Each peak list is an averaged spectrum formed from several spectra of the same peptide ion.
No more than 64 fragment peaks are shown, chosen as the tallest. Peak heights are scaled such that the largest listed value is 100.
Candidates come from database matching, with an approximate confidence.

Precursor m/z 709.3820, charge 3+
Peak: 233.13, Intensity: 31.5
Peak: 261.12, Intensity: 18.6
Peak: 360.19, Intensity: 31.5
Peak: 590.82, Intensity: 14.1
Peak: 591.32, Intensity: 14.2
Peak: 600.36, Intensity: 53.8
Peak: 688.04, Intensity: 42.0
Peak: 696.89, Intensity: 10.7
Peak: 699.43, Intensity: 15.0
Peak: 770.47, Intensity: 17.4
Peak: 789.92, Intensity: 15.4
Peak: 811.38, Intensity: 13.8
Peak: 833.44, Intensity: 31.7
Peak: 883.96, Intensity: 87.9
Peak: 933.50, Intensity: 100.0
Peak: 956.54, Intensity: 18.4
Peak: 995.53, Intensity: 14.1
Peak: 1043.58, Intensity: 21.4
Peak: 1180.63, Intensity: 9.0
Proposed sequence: M(ox)IVTSADVLHSWAVPSLGVK (very high)
Modifications: oxidation on M1; Formula: C96H156N24O28S; Theoretical neutral mass: 2125.1242 Da; Backbone bonds with an ion: 11 of 19
Interpreted peaks: 933.50 y18^2; 883.96 y17^2; 600.36 y6; 688.04 p-CH4SO^3; 833.44 y16^2; 233.13 a2; 360.19 b3; 1043.58 y10; 261.12 b2; 956.54 y9; 770.47 y8; 789.92 y15^2; 699.43 y7; 591.32 y11^2+i; 590.82 y11^2; 696.89 y13^2; 1180.63 y11

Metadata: The sample was obtained from Zea mays. The fragmentation method was CID.